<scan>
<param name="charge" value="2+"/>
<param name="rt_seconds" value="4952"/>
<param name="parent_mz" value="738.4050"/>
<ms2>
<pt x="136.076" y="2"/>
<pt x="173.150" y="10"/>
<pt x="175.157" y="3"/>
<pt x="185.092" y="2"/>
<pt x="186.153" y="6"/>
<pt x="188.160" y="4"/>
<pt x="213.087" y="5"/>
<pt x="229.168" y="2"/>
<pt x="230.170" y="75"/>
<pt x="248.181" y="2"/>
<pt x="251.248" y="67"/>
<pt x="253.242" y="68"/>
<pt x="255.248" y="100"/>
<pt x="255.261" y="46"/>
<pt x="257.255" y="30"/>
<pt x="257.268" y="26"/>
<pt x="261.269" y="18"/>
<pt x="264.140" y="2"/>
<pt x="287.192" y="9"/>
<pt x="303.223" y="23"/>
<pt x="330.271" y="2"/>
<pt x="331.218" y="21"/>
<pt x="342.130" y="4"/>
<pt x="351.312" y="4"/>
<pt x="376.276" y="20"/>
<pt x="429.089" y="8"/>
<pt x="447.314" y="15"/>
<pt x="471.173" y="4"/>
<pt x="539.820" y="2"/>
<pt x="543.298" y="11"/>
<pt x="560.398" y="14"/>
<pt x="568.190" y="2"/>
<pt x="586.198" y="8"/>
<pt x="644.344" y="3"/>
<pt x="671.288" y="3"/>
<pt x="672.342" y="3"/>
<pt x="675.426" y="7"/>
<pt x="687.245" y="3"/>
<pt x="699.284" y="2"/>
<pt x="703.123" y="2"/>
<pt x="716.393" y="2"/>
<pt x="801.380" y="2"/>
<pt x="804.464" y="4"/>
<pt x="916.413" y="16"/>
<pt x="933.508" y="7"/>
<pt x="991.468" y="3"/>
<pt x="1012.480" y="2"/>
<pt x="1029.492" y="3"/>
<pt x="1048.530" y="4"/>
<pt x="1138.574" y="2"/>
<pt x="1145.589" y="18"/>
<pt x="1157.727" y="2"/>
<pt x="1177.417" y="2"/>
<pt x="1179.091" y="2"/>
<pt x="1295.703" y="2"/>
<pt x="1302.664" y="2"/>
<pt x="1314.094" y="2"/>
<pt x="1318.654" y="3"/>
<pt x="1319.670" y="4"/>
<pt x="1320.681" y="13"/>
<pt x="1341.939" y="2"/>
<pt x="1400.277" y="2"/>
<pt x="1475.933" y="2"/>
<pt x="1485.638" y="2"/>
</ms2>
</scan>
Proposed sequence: (+229.16)-TPDEEDLAK(+229.16) (secure, 99%)
Modified residues: a TMT 6/10/11-plex tag on the N-terminus and a TMT 6/10/11-plex tag on K9
Molecular formula: C58[13C]8H108N12[15N]2O23
Calculated mass: 1474.7921 Da
Precursor error: +2.3 ppm
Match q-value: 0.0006
Residues whose order the peaks leave open: none
Annotation: [(376.276, "y1"), (447.314, "y2"), (560.398, "y3"), (675.426, "y4"), (804.464, "y5"), (933.508, "y6"), (1048.530, "y7"), (1145.589, "y8"), (331.218, "b1"), (543.298, "b3"), (672.342, "b4"), (801.380, "b5"), (916.413, "b6"), (1029.492, "b7"), (303.223, "a1"), (644.344, "a4"), (342.130, "int PDE"), (471.173, "int PDEE"), (586.198, "int PDEED"), (699.284, "int PDEEDL"), (230.170, "tag ion")]

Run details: The sample comes from Cyprinodon variegatus. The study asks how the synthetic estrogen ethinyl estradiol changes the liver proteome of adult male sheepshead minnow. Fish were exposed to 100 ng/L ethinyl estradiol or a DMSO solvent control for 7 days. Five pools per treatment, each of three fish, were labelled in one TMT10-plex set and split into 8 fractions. Recorded for this sample: run type: fraction series; material: liver; sex: male; TMT mix: 5 ethinyl estradiol 100 ng/L pools and 5 solvent control (DMSO) pools; time: 7 days exposure. Digestion was done with trypsin. The instrument used was LTQ Orbitrap Elite.